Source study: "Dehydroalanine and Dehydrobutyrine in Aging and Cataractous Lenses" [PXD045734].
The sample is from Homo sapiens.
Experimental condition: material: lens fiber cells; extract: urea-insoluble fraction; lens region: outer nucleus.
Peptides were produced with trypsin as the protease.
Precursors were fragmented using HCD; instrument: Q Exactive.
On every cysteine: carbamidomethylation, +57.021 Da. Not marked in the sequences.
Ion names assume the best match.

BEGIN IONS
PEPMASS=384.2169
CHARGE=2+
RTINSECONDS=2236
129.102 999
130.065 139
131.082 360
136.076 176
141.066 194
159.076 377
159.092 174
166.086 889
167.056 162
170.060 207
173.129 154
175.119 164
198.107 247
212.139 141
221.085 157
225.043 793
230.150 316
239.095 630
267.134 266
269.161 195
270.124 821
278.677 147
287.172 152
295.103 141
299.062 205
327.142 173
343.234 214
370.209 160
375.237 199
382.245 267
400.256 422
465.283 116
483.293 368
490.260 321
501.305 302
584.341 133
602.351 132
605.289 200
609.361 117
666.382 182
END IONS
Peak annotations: 166.086 y1+, 400.256 int GTKI, 159.076 b2+, 483.293 b5-H2O+, 131.082 a2+, 501.305 b5+, 267.134 y2+, 343.234 int TKI, 269.161 int GTK-H2O, 141.066 b2-H2O+, 666.382 y6+, 370.209 b4-H2O+, 287.172 int GTK, 584.341 b6-H2O+, 602.351 b6+, 609.361 y5+
Hits:
1. TGTKITF - fairly confident
Mods: none; Formula: C35H58N8O11; Precursor error: -4.2 ppm; Share of listed intensity explained: 39%; Cleavages seen: 4 of 6; Neutral mass: 766.419 Da; Cleavage: one end was not made by the enzyme